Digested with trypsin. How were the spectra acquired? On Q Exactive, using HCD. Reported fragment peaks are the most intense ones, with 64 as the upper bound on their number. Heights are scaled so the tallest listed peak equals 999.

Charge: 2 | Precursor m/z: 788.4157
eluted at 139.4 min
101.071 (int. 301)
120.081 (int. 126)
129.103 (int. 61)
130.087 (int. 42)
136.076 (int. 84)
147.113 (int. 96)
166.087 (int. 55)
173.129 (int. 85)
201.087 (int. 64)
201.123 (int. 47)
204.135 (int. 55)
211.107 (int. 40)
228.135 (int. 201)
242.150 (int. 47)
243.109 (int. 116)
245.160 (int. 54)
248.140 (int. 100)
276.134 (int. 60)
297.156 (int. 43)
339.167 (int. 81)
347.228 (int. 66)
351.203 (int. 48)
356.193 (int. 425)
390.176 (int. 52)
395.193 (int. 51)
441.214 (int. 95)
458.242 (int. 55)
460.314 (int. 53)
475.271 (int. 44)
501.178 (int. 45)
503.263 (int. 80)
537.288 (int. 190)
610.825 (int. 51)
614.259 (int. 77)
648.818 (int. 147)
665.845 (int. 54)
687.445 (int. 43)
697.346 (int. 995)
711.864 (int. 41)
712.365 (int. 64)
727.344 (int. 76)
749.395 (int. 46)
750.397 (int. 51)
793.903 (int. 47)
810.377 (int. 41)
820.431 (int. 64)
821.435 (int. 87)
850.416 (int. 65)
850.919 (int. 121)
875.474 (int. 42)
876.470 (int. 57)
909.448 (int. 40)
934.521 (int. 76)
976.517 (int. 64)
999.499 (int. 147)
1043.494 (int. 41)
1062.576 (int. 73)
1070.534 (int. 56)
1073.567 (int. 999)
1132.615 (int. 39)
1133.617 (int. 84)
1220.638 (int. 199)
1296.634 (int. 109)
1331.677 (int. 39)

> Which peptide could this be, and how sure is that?
- LNQFPC(cam)ENLLTVK: very high

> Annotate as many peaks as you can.
147.11 is y1 +K | 347.23 is y3 +TV | 460.31 is y4 +L | 687.45 is y6 +NL | 976.52 is y8 +C(cam)E | 1073.57 is y9 +P | 537.29 is y9 2+ | 1220.64 is y10 +F | 610.83 is y10 2+ | 228.14 is b2 +LN | 356.19 is b3 +Q | 503.26 is b4 +F | 129.10 is y1-H2O | 130.09 is y1-NH3 | 1331.68 is y11-NH3 | 665.85 is y11-H2O 2+ | 211.11 is b2-NH3 | 339.17 is b3-NH3 | 475.27 is a4 | 173.13 is internal-TV-CO | 201.12 is internal-TV | 243.11 is internal-NQ | 248.14 is internal-QF-CO | 276.13 is internal-QF | 390.18 is internal-NQF | 501.18 is internal-PC(cam)EN | 614.26 is internal-PC(cam)ENL | 727.34 is internal-PC(cam)ENLL | 101.07 is imm(Q) | 120.08 is imm(F)